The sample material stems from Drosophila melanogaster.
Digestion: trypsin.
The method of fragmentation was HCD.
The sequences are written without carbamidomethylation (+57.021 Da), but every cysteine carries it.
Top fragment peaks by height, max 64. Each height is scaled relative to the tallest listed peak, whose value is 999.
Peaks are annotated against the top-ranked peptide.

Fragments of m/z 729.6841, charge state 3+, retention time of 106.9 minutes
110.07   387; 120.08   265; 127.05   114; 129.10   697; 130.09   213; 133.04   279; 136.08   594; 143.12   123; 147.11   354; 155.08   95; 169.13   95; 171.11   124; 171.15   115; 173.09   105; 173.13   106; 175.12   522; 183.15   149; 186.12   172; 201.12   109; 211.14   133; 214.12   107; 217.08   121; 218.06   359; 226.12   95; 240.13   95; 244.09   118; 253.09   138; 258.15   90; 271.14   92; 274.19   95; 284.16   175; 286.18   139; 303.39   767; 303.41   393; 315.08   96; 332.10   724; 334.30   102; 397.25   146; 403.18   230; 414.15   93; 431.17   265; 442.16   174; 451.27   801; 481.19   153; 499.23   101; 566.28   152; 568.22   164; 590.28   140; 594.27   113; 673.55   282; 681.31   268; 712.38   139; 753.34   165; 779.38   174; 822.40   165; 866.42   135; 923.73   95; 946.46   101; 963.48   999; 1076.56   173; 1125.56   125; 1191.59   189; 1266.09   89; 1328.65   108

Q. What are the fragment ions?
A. 147.11 -> y1, 590.28 -> y5, 753.34 -> y6, 866.42 -> y7, 963.48 -> y8, 1076.56 -> y9, 1191.59 -> y10, 1328.65 -> y11, 822.40 -> y14++, 218.06 -> b2, 332.10 -> b3, 431.17 -> b4, 129.10 -> y1-H2O, 130.09 -> y1-NH3, 258.15 -> y2-H2O, 315.08 -> b3-NH3, 414.15 -> b4-NH3, 133.04 -> a1, 403.18 -> a4, 271.14 -> int(GNV), 397.25 -> int(VISP), 481.19 -> int(PMHD), 594.27 -> int(PMHDI), 110.07 -> imm H, 136.08 -> imm Y

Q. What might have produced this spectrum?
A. CGNVISPMHDIPLYANEEK (99%)

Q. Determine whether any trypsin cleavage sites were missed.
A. No missed cleavages.

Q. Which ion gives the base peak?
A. The peak at m/z 963.48 is the ion y8, which here means the last 8 residues (PLYANEEK), charge 1+.